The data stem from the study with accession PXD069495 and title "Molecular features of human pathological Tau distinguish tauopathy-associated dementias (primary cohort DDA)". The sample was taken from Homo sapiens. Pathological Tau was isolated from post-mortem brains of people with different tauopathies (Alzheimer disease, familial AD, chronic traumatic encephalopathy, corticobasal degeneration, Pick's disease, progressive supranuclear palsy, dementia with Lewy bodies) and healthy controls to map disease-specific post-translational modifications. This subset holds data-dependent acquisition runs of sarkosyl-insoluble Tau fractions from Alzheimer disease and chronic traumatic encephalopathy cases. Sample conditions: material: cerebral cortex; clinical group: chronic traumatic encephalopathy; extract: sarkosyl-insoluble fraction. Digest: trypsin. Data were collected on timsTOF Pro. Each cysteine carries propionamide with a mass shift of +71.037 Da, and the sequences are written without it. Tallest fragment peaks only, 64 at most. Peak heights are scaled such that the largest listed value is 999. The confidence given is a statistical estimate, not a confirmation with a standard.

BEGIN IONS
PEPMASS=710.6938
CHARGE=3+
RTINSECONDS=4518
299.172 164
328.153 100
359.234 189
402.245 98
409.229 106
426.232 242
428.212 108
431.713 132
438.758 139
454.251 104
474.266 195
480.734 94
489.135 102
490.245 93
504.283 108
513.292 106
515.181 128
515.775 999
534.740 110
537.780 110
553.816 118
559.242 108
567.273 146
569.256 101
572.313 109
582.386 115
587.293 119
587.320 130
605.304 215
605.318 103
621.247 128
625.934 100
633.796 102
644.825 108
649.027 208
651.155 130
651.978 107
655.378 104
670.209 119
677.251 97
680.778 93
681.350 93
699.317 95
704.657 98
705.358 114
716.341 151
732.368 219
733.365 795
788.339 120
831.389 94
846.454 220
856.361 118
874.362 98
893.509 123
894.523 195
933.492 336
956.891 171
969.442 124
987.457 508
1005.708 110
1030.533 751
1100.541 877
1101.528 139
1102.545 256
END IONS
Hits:
#1 SNSPTHYSLLPSLQMDALR [99%]
Formula: C92H148N26O30S | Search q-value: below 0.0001 | Protein's organism: Homo sapiens | Observed mass: 2129.060 Da | Order not shown by the fragments: S1-S8, A17-R19
Peak assignments:
ion	m/z
y3	359.234
y4	474.266
y5	605.304
y6	733.365
y7	846.454
y8	933.492
y9	1030.533
y9 2+	515.775
y10 2+	572.313
b8	874.362
b9	987.457
b10	1100.541
y5-H2O	587.293
y6-NH3	716.341
b8-H2O	856.361
b9-H2O	969.442
internal-PSLQ	426.232